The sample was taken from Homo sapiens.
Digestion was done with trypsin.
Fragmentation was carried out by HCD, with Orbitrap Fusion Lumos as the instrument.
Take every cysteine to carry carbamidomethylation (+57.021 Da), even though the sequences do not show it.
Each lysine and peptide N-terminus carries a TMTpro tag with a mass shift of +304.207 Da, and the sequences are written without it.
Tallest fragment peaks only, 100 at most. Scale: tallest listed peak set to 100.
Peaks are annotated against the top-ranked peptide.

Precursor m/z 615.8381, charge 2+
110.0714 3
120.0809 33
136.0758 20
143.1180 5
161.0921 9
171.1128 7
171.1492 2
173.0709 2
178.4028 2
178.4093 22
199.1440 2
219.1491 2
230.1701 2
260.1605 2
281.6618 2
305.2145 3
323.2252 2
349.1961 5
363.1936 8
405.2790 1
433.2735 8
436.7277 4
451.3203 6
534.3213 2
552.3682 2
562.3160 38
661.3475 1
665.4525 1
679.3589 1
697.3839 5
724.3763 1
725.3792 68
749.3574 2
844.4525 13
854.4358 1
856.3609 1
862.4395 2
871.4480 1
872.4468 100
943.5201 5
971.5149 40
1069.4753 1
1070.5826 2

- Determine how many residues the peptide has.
  Its length is 8 residues.

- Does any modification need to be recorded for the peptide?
  No, nothing to report.

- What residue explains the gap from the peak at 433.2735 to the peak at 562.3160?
  Spacing 129.0425 -> glutamate (E), residue mass 129.0426.

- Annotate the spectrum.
  120.0809  imm. F
136.0758  imm. Y
143.1180  int VA-28
161.0921  y2
171.1128  int VA
171.1492  int VV-28
199.1440  int VV
260.1605  y3
305.2145  cleaved tag
405.2790  a1
433.2735  b1
534.3213  a2
562.3160  b2
697.3839  a3
725.3792  b3
844.4525  a4
854.4358  b4-18
872.4468  b4
943.5201  a5
971.5149  b5
1070.5826  b6

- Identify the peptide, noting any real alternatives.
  {"QEYFVVAA": "99%"}

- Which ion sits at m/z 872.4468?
  At m/z 872.4468: b4, corresponding to the first 4 residues (QEYF), charge 1+.